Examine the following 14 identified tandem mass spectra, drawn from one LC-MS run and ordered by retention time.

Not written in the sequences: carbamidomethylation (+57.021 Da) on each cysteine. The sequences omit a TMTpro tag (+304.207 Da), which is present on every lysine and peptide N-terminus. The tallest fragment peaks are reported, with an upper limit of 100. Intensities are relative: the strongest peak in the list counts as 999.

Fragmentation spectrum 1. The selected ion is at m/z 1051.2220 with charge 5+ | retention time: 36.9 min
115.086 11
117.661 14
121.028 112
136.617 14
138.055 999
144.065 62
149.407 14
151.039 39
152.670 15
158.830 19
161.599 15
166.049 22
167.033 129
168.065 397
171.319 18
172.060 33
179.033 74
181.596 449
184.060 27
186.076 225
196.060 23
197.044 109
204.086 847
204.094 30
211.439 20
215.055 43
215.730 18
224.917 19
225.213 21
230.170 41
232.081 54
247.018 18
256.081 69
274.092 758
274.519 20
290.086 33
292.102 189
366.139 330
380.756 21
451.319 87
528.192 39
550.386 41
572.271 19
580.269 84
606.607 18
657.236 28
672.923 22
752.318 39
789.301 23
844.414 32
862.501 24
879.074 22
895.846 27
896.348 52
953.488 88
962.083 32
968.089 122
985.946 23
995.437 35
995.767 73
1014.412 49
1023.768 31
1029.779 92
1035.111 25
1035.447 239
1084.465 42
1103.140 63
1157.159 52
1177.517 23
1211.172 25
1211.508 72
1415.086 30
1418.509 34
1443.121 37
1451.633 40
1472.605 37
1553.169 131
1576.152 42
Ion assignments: oxonium HexNAc fragment = 138.06 | oxonium HexNAc fragment = 144.07 | oxonium HexNAc-2H2O = 168.07 | oxonium HexNAc-H2O = 186.08 | oxonium HexNAc = 204.09 | oxonium HexHexNAc = 366.14 | y1 = 451.32 | oxonium Hex2HexNAc = 528.19 | y2 = 550.39 | b2 = 580.27 | b4 = 752.32 | b12++ = 895.85 | b12++ isotope = 896.35 | b6 = 1014.41 | Y1+++ = 1035.45 | Y2+++ = 1103.14 | Y3+++ = 1157.16 | Y4+++ = 1211.17 | Y4+++ isotope = 1211.51 | b9 = 1418.51
Best match: CDGDFDCEDRTDEANCSVK with an N-glycan of about 2351 Da, composition not settled [0.90]

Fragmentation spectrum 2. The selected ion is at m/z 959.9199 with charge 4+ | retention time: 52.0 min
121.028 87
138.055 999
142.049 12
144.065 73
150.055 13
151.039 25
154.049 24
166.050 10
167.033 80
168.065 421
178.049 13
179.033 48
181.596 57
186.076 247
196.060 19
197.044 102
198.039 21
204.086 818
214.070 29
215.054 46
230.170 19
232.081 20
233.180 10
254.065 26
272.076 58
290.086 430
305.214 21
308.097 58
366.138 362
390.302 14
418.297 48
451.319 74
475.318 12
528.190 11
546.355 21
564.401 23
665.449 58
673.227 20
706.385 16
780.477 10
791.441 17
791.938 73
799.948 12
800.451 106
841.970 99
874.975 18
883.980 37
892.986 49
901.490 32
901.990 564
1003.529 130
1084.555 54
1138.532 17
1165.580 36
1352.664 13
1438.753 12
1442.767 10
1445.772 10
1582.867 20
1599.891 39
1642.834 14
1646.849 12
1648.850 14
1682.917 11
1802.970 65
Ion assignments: oxonium HexNAc fragment = 138.06 | oxonium HexNAc fragment = 144.07 | oxonium HexNAc-2H2O = 168.07 | oxonium HexNAc-H2O = 186.08 | oxonium HexNAc = 204.09 | oxonium NeuGc-H2O = 290.09 | intact tag = 305.21 | oxonium NeuGc = 308.10 | oxonium HexHexNAc = 366.14 | a1 = 390.30 | b1 = 418.30 | y1 = 451.32 | b2 = 475.32 | oxonium Hex2HexNAc = 528.19 | b3 = 546.36 | y2 = 564.40 | y3 = 665.45 | b4 = 706.39 | y4 = 780.48 | Y0++ = 800.45 | Y1++ = 901.99 | Y2++ = 1003.53 | Y3++ = 1084.56 | y8-NH3 = 1165.58 | Y0 = 1599.89 | Y1 = 1802.97
Best match: LGACN[Glycan:HexNAc4Hex5NeuGc2]DTLK [0.90]
Modifications: an N-glycan of composition HexNAc4Hex5NeuGc2 on N5; Protein's organism: Mus musculus; Residues whose order the peaks leave open: none

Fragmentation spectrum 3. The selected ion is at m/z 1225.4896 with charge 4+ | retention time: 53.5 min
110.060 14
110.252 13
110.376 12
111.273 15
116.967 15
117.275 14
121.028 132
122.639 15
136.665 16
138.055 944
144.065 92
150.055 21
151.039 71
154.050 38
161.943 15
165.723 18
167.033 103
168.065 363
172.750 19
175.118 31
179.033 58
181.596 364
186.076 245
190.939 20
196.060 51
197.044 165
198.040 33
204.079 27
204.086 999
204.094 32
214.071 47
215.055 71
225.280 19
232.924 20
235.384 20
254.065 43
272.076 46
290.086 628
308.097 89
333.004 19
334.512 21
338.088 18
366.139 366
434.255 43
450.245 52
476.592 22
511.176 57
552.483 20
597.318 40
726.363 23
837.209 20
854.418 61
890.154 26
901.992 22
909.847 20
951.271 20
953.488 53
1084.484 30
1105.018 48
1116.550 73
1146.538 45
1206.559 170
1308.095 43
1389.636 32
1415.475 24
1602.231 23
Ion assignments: oxonium HexNAc fragment = 138.06 | oxonium HexNAc fragment = 144.07 | oxonium HexNAc-2H2O = 168.07 | y1 = 175.12 | oxonium HexNAc-H2O = 186.08 | oxonium HexNAc = 204.09 | oxonium NeuGc-H2O = 290.09 | oxonium NeuGc = 308.10 | oxonium HexHexNAc = 366.14 | b1 = 434.26 | y3 = 450.25 | b2 = 597.32 | b3 = 726.36 | b5 = 854.42 | b6 = 953.49 | Y0++ = 1105.02 | b7 = 1116.55 | Y1++ = 1206.56 | Y2++ = 1308.10
Best match: EYEGAVYPDNTTDFQR with an N-glycan of about 2690 Da, composition not settled [0.90]

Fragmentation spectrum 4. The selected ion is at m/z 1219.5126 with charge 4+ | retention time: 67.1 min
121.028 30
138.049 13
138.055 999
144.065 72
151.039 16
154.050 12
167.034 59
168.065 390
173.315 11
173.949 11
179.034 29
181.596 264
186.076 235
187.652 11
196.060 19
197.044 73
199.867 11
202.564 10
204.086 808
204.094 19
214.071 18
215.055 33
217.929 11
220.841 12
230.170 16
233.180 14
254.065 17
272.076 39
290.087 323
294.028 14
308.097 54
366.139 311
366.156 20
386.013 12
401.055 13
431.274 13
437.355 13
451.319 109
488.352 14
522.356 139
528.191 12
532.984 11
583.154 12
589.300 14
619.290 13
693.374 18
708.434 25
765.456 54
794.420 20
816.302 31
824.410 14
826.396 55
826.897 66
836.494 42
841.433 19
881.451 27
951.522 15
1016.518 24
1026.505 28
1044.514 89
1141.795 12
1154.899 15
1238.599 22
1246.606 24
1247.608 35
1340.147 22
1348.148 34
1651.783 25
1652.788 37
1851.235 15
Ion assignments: oxonium HexNAc fragment = 138.06 | oxonium HexNAc fragment = 144.07 | oxonium HexNAc-2H2O = 168.07 | oxonium HexNAc-H2O = 186.08 | oxonium HexNAc = 204.09 | oxonium NeuGc-H2O = 290.09 | oxonium NeuGc = 308.10 | oxonium HexHexNAc = 366.14 | y1 = 451.32 | y2 = 522.36 | oxonium Hex2HexNAc = 528.19 | y3 = 708.43 | y4 = 765.46 | b5-NH3 = 824.41 | y12++ = 826.40 | y12++ isotope = 826.90 | y5 = 836.49 | b5 = 841.43 | y6 = 951.52 | Y0++ = 1246.61 | Y1++ = 1348.15 | y12 = 1651.78 | y12 isotope = 1652.79
Best match: NATSYPPMCSQDAGWAK carrying about 2383 Da of N-glycan of unsettled composition [0.90]

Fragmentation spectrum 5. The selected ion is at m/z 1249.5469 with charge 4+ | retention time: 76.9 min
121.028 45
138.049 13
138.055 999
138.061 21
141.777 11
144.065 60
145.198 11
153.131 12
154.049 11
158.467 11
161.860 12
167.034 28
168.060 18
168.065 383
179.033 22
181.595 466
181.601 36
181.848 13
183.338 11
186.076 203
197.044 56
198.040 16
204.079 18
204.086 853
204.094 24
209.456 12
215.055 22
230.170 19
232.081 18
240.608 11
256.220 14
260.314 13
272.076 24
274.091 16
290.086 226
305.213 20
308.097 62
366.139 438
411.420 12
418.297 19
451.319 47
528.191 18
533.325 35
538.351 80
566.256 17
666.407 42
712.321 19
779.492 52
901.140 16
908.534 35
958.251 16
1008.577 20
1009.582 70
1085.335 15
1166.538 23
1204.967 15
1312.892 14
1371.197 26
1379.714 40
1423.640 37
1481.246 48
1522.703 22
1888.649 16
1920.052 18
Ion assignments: oxonium HexNAc fragment = 138.06 | oxonium HexNAc fragment = 144.07 | oxonium HexNAc-2H2O = 168.07 | oxonium HexNAc-H2O = 186.08 | oxonium HexNAc = 204.09 | oxonium NeuGc-H2O = 290.09 | intact tag = 305.21 | oxonium NeuGc = 308.10 | oxonium HexHexNAc = 366.14 | b1 = 418.30 | y1 = 451.32 | oxonium Hex2HexNAc = 528.19 | b2 = 533.33 | y2 = 538.35 | y3 = 666.41 | y4 = 779.49 | y5 = 908.53 | y6 = 1009.58 | b8 = 1166.54 | Y0++ = 1379.71 | b10 = 1423.64 | Y1++ = 1481.25 | b11 = 1522.70
Best match: LDNNGCSTQEVNITELQSK with an N-glycan of composition HexNAc4Hex5NeuGc2 (+2236.762 Da) (unlocalised) [0.90]

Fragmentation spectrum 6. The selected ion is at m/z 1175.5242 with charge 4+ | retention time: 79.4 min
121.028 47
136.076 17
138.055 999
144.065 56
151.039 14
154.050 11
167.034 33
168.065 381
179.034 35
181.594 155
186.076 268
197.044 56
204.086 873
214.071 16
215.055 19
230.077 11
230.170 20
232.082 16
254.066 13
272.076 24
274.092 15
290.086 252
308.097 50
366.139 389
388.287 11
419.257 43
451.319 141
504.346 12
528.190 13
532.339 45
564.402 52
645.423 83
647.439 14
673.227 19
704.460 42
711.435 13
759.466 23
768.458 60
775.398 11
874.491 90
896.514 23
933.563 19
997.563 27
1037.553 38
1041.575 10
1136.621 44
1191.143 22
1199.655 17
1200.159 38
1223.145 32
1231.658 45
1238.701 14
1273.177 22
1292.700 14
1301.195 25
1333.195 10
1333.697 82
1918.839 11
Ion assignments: imm. Y = 136.08 | oxonium HexNAc fragment = 138.06 | oxonium HexNAc fragment = 144.07 | oxonium HexNAc-2H2O = 168.07 | oxonium HexNAc-H2O = 186.08 | oxonium HexNAc = 204.09 | internal ND = 230.08 | oxonium NeuGc-H2O = 290.09 | oxonium NeuGc = 308.10 | oxonium HexHexNAc = 366.14 | b1 = 419.26 | y1 = 451.32 | a2 = 504.35 | oxonium Hex2HexNAc = 528.19 | b2 = 532.34 | y2 = 564.40 | b3 = 645.42 | y3-CH4SO = 647.44 | y4-CH4SO = 704.46 | y3 = 711.44 | b4 = 759.47 | y4 = 768.46 | b5 = 874.49 | y5 = 896.51 | y6-CH4SO = 933.56 | y6 = 997.56 | b6 = 1037.55 | b7 = 1136.62 | Y0++ = 1231.66 | Y1++ = 1333.20
Best match: NLINDYVSN[Glycan:HexNAc4Hex5NeuGc2]QTQGM[Oxidation]IK [0.90]
Modifications: an N-glycan of composition HexNAc4Hex5NeuGc2 on N9 and oxidation on M14; Protein's organism: Mus musculus; Residues whose order the peaks leave open: S8-Q10

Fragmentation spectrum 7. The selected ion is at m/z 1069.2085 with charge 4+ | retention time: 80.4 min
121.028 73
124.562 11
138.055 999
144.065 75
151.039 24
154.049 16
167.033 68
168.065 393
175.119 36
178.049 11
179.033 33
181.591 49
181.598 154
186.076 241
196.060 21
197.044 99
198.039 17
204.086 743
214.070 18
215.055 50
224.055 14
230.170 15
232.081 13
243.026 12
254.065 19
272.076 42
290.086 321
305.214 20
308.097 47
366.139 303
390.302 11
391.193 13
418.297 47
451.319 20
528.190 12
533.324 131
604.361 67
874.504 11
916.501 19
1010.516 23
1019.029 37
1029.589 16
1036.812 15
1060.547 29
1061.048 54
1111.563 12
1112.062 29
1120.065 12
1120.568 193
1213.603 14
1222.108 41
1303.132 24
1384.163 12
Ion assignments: oxonium HexNAc fragment = 138.06 | oxonium HexNAc fragment = 144.07 | oxonium HexNAc-2H2O = 168.07 | y1 = 175.12 | oxonium HexNAc-H2O = 186.08 | oxonium HexNAc = 204.09 | oxonium NeuGc-H2O = 290.09 | intact tag = 305.21 | oxonium NeuGc = 308.10 | oxonium HexHexNAc = 366.14 | a1 = 390.30 | y3 = 391.19 | b1 = 418.30 | oxonium Hex2HexNAc = 528.19 | b2 = 533.32 | b3 = 604.36 | b6 = 916.50 | Y0++ = 1019.03 | b7 = 1029.59 | Y1++ = 1120.57 | Y2++ = 1222.11 | Y3++ = 1303.13 | Y4++ = 1384.16
Best match: LDAPTNLQFVN[Glycan:HexNAc4Hex5NeuGc2]ETDR [0.90]
Modifications: an N-glycan of composition HexNAc4Hex5NeuGc2 on N11; Protein's organism: Mus musculus; Residues whose order the peaks leave open: P4-N6, Q8-E12, T13-D14

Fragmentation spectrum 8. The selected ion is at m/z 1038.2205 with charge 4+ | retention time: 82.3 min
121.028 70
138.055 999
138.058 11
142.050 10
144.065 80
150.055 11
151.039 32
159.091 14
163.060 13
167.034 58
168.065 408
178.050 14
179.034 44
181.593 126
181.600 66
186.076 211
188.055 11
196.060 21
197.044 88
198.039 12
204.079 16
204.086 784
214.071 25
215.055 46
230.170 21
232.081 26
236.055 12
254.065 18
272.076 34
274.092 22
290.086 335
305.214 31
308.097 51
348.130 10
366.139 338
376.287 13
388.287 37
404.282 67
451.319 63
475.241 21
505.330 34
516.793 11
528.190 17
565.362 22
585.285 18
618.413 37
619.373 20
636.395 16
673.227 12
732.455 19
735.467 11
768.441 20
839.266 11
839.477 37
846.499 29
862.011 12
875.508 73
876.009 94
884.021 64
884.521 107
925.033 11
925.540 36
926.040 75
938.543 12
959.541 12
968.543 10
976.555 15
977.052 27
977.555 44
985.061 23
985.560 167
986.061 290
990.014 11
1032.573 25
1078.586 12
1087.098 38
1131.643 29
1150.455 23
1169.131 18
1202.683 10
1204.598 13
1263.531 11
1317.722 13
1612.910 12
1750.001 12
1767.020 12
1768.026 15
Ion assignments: oxonium HexNAc fragment = 138.06 | oxonium HexNAc fragment = 144.07 | imm. W = 159.09 | oxonium HexNAc-2H2O = 168.07 | oxonium HexNAc-H2O = 186.08 | oxonium HexNAc = 204.09 | oxonium NeuGc-H2O = 290.09 | intact tag = 305.21 | oxonium NeuGc = 308.10 | oxonium HexHexNAc = 366.14 | a1 = 376.29 | b1 = 404.28 | y1 = 451.32 | b2 = 505.33 | oxonium Hex2HexNAc = 528.19 | y2 = 565.36 | b3 = 618.41 | y3-NH3 = 619.37 | y3 = 636.40 | b4 = 732.46 | y4 = 735.47 | b5 = 846.50 | Y0++ = 884.02 | Y0++ isotope = 884.52 | Y1++ = 985.56 | Y1++ isotope = 986.06 | b6 = 1032.57 | Y2++ = 1087.10 | b7 = 1131.64 | b8 = 1202.68
Best match: VTINNWVANK carrying about 2383 Da of N-glycan of unsettled composition [0.90]

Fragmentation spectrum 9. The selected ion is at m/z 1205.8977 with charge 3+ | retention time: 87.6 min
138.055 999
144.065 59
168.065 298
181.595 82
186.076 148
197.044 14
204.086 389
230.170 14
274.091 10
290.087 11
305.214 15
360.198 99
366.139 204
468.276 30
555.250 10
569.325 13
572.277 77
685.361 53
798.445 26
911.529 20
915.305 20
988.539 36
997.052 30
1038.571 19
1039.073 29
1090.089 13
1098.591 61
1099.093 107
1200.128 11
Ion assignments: oxonium HexNAc fragment = 138.06 | oxonium HexNAc fragment = 144.07 | oxonium HexNAc-2H2O = 168.07 | oxonium HexNAc-H2O = 186.08 | oxonium HexNAc = 204.09 | intact tag = 305.21 | y3 = 360.20 | oxonium HexHexNAc = 366.14 | b1 = 468.28 | y5-NH3 = 555.25 | b2 = 569.33 | y5 = 572.28 | y6 = 685.36 | y7 = 798.45 | y8 = 911.53 | Y0++ = 997.05 | Y1++ = 1098.59 | Y1++ isotope = 1099.09 | Y2++ = 1200.13
Best match: YTGN[Glycan:HexNAc4Hex5]ASALLILPDQGR [0.90]
Modifications: an N-glycan of composition HexNAc4Hex5 on N4; Protein's organism: Mus musculus; Residues whose order the peaks leave open: G3-L8, P12-D13, Q14-R16

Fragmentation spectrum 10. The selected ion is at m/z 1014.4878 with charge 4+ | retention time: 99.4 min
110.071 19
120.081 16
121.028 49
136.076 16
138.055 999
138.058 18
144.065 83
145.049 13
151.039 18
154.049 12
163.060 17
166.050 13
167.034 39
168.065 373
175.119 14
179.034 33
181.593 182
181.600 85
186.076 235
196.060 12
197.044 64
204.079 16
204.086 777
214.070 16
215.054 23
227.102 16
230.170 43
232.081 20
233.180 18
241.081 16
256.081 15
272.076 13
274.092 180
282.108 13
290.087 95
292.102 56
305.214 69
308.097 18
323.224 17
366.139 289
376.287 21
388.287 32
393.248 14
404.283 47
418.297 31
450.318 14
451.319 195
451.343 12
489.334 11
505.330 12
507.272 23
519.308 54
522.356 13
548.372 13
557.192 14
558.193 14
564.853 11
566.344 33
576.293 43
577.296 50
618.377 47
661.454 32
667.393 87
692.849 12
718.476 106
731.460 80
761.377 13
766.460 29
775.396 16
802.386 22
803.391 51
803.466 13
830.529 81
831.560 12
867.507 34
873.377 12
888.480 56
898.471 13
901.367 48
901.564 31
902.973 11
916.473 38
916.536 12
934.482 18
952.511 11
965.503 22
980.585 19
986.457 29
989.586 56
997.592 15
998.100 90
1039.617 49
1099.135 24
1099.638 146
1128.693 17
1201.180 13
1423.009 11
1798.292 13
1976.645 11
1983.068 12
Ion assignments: oxonium HexNAc fragment = 138.06 | oxonium HexNAc fragment = 144.07 | oxonium HexNAc-2H2O = 168.07 | oxonium HexNAc-H2O = 186.08 | oxonium HexNAc = 204.09 | oxonium NeuAc-H2O = 274.09 | oxonium NeuGc-H2O = 290.09 | oxonium NeuAc = 292.10 | intact tag = 305.21 | oxonium NeuGc = 308.10 | oxonium HexHexNAc = 366.14 | a1 = 376.29 | b1 = 404.28 | y1 = 451.32 | b2 = 519.31 | y2 = 566.34 | b3 = 618.38 | y3 = 667.39 | b4 = 731.46 | y4 = 766.46 | b5 = 830.53 | y5 = 867.51 | b6 = 901.56 | y6 = 980.59 | b7-H2O = 997.59 | Y0++ = 998.10 | Y1++ = 1099.64 | b8 = 1128.69 | Y2++ = 1201.18
Best match: VDVIVAN[Glycan:HexNAc4Hex4NeuAc1NeuGc1]LTVTDK selected as M+1 [0.90]
Modifications: an N-glycan of composition HexNAc4Hex4NeuAc1NeuGc1 on N7; Protein's organism: Mus musculus; Residues whose order the peaks leave open: none

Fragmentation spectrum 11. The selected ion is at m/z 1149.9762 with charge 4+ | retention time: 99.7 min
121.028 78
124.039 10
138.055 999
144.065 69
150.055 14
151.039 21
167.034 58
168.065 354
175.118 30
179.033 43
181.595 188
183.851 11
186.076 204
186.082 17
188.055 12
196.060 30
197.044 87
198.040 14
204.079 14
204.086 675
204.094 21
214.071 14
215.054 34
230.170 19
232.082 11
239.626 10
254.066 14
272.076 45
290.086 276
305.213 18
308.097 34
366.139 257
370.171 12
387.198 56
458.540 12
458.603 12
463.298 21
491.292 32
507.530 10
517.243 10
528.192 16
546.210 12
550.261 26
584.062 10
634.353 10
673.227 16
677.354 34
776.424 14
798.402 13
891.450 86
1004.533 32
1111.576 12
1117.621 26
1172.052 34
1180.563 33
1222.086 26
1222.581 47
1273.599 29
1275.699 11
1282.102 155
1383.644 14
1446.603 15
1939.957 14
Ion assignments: oxonium HexNAc fragment = 138.06 | oxonium HexNAc fragment = 144.07 | oxonium HexNAc-2H2O = 168.07 | y1 = 175.12 | oxonium HexNAc-H2O = 186.08 | oxonium HexNAc = 204.09 | oxonium NeuGc-H2O = 290.09 | intact tag = 305.21 | oxonium NeuGc = 308.10 | oxonium HexHexNAc = 366.14 | y3-NH3 = 370.17 | y3 = 387.20 | a1 = 463.30 | b1 = 491.29 | oxonium Hex2HexNAc = 528.19 | y4 = 550.26 | b3 = 677.35 | b4 = 776.42 | b5 = 891.45 | b6 = 1004.53 | b7 = 1117.62 | Y0++ = 1180.56 | Y1++ = 1282.10 | Y2++ = 1383.64
Best match: WGEVDLIGN[Glycan:HexNAc4Hex5NeuGc2]CSQFYPDR [0.90]
Modifications: an N-glycan of composition HexNAc4Hex5NeuGc2 on N9; Protein's organism: Mus musculus; Residues whose order the peaks leave open: G2-E3, G8-F13, P15-D16

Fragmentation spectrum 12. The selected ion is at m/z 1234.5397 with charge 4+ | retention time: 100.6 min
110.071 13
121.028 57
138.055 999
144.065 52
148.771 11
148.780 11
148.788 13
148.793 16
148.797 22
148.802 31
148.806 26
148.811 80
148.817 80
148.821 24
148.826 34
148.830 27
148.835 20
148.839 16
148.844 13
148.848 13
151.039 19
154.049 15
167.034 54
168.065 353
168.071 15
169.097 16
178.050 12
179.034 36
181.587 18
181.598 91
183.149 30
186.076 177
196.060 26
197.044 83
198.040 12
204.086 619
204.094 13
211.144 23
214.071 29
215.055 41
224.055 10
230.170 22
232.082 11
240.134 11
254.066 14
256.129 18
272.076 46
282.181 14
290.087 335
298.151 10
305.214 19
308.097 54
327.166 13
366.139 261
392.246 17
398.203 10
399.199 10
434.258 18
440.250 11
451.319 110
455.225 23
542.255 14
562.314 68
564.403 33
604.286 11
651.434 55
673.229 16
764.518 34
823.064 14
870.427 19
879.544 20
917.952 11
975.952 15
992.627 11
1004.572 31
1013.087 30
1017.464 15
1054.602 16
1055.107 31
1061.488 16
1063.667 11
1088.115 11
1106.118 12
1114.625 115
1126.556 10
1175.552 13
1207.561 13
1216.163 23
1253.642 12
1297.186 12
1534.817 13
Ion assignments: oxonium HexNAc fragment = 138.06 | oxonium HexNAc fragment = 144.07 | oxonium HexNAc-2H2O = 168.07 | oxonium HexNAc-H2O = 186.08 | oxonium HexNAc = 204.09 | oxonium NeuGc-H2O = 290.09 | intact tag = 305.21 | oxonium NeuGc = 308.10 | oxonium HexHexNAc = 366.14 | b1 = 434.26 | y1 = 451.32 | y2 = 564.40 | y3 = 651.43 | y4 = 764.52 | y5 = 879.54 | y6 = 992.63 | Y0++ = 1013.09 | y7 = 1063.67 | Y1++ = 1114.63 | Y2++ = 1216.16 | Y3++ = 1297.19
Best match: EN[Glycan:HexNAc5Hex6NeuGc3]ITAEALDLSLK selected as M+1 [0.90]
Modifications: an N-glycan of composition HexNAc5Hex6NeuGc3 on N2; Protein's organism: Mus musculus; Residues whose order the peaks leave open: N2-E6

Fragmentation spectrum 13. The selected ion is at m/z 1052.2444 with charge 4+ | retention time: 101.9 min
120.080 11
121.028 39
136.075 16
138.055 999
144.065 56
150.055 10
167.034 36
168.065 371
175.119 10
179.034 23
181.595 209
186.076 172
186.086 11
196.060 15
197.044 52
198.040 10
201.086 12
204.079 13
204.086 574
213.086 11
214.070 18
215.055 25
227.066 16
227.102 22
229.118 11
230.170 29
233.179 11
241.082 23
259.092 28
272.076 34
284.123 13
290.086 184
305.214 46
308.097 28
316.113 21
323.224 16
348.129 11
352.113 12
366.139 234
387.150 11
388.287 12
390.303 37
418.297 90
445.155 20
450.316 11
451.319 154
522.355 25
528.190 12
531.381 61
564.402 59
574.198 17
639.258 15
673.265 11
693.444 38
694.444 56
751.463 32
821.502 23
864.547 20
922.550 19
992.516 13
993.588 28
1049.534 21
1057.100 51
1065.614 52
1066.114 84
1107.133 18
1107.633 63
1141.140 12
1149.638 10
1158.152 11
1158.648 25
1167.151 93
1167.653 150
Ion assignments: imm. Y = 136.08 | oxonium HexNAc fragment = 138.06 | oxonium HexNAc fragment = 144.07 | oxonium HexNAc-2H2O = 168.07 | oxonium HexNAc-H2O = 186.08 | oxonium HexNAc = 204.09 | oxonium NeuGc-H2O = 290.09 | intact tag = 305.21 | oxonium NeuGc = 308.10 | oxonium HexHexNAc = 366.14 | a1 = 390.30 | b1 = 418.30 | y1 = 451.32 | oxonium Hex2HexNAc = 528.19 | b2 = 531.38 | y2 = 564.40 | y3 = 693.44 | b3 = 694.44 | b4 = 751.46 | y4 = 821.50 | b5 = 864.55 | y5 = 922.55 | b6 = 993.59 | Y0++ = 1065.61 | Y0++ isotope = 1066.11 | b7 = 1107.63 | Y1++ = 1167.15 | Y1++ isotope = 1167.65
Best match: ILYGLEN[Glycan:HexNAc4Hex4NeuGc2]TTQELK selected as M+1 [0.90]
Modifications: an N-glycan of composition HexNAc4Hex4NeuGc2 on N7; Protein's organism: Mus musculus; Residues whose order the peaks leave open: none

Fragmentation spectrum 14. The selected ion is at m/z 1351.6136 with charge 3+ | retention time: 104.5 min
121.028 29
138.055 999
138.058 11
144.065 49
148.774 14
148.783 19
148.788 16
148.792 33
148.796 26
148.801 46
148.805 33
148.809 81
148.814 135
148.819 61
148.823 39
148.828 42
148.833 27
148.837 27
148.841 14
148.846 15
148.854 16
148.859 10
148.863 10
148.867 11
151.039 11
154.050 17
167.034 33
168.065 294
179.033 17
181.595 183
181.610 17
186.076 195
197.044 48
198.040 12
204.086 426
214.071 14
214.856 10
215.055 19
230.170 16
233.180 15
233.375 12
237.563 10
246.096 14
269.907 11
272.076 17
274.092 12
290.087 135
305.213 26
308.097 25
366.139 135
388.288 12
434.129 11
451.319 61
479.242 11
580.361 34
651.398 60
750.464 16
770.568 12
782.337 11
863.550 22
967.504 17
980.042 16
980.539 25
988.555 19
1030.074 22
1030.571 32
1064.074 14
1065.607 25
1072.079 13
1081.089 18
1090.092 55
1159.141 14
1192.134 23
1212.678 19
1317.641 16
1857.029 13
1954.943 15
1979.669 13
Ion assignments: oxonium HexNAc fragment = 138.06 | oxonium HexNAc fragment = 144.07 | oxonium HexNAc-2H2O = 168.07 | oxonium HexNAc-H2O = 186.08 | oxonium HexNAc = 204.09 | oxonium NeuGc-H2O = 290.09 | intact tag = 305.21 | oxonium NeuGc = 308.10 | oxonium HexHexNAc = 366.14 | y1 = 451.32 | y2 = 580.36 | y3 = 651.40 | y4 = 750.46 | y5 = 863.55 | Y0++ = 988.56 | y7 = 1065.61 | Y1++ = 1090.09 | y8 = 1212.68
Best match: N[Glycan:HexNAc4Hex4NeuGc2]MTLFSDLVAEK selected as M+2 [0.90]
Modifications: an N-glycan of composition HexNAc4Hex4NeuGc2 on N1; Protein's organism: Mus musculus; Residues whose order the peaks leave open: N1-L4, S6-D7

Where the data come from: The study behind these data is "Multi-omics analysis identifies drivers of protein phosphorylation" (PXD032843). Material from Mus musculus was analysed. The study asks which genetic factors drive protein phosphorylation across genetically diverse mice. Heart, kidney and liver from one male and one female mouse of each of 58 Collaborative Cross strains were profiled for proteins, phosphopeptides and transcripts. Phosphorylation QTL were mapped and mediation analysis identified kinases and other regulators. Each run is a TMT multiplex of many mice. Urea lysis, reduction/alkylation, Lys-C/trypsin digestion, TMT16plex (heart, kidney) or TMT11plex (liver) labelling with pooled reference channel, Fe-NTA phosphopeptide enrichment; nanoLC on Orbitrap Eclipse/Lumos, SPS-MS3, FAIMS. Sample details: strain: Collaborative Cross strains (mixed in multiplex); material: heart; treatment: fasted 6 hours; extract: Fe-NTA phosphopeptide enrichment; multiplexed samples: male and female mice of 58 Collaborative Cross strains plus pooled reference. The protein sample was treated with trypsin for digestion. Which fragmentation method? HCD.